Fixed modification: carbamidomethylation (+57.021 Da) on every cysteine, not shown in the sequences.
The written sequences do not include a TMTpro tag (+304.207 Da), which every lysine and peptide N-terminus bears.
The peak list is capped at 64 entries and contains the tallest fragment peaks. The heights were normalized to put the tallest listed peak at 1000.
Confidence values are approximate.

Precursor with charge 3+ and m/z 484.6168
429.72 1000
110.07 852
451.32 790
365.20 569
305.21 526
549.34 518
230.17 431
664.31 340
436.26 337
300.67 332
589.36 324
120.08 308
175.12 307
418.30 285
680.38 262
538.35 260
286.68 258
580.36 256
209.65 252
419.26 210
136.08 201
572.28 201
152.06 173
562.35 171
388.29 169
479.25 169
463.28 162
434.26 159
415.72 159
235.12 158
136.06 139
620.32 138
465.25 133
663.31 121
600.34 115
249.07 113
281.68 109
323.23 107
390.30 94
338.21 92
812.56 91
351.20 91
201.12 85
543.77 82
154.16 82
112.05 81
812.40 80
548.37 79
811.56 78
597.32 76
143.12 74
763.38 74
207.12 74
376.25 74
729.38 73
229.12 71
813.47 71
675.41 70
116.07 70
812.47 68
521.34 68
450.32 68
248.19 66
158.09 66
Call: MLMPHSK - 0.95
Share of listed intensity explained: 29%
Backbone bonds with an ion: 6 of 6
Source protein: Ribosome biogenesis protein BRX1 homolog (BRIX1, Q8TDN6)
Order taken from the database: none
Peak identities:
Imm-H	110.07
cleaved tag	305.21
y3^2+	338.21
b1	436.26
y1	451.32
a2	521.34
y2	538.35
b2	549.34
y3	675.41
b3	680.38

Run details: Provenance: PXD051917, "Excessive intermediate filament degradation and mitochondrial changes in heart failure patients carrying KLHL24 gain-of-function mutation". Derived from Homo sapiens. The enzyme used for digestion was trypsin. Instrument and fragmentation method: Orbitrap Exploris 480, HCD.